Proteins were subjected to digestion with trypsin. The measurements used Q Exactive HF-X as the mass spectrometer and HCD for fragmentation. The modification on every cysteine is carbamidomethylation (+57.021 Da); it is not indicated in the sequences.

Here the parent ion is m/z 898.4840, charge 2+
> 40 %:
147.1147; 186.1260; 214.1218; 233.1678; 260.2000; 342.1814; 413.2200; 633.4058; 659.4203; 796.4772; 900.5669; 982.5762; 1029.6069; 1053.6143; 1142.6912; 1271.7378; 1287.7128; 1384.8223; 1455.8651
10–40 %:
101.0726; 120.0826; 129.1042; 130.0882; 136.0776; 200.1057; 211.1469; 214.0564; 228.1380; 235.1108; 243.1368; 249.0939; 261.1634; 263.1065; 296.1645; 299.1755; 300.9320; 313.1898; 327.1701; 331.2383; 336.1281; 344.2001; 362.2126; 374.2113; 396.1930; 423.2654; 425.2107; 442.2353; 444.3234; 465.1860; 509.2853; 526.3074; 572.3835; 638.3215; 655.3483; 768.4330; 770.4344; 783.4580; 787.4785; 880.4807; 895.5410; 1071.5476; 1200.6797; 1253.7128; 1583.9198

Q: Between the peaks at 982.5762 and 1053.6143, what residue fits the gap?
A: The observed gap, 71.0381, agrees with the residue mass of alanine (A), 71.0371.

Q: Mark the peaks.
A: 120.0826 immonium F, 129.1042 y(1)-18, 130.0882 y(1)-17, 136.0776 immonium Y, 147.1147 y(1), 233.1678 a(2), 260.2000 y(2), 261.1634 b(2), 336.1281 internal TM[+15.9949]S, 344.2001 b(3)-18, 362.2126 b(3), 374.2113 internal YPL, 423.2654 y(3), 633.4058 y(5), 796.4772 y(6), 895.5410 y(7), 982.5762 y(8), 1053.6143 y(9), 1200.6797 y(10), 1287.7128 y(11)

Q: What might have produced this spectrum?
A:
  IFTM[+15.9949]SFASVYPLYIK | 0.99
Probably mixed in: NVQALEIELQSQLALK [z=2] - 214.1218 b(2), 331.2383 y(3), 342.1814 b(3), 413.2200 b(4), 444.3234 y(4), 526.3074 b(5), 572.3835 y(5), 655.3483 b(6), 659.4203 y(6), 768.4330 b(7), 787.4785 y(7), 900.5669 y(8), 1029.6069 y(9), 1142.6912 y(10), 1271.7378 y(11), 1384.8223 y(12), 1455.8651 y(13), 1583.9198 y(14)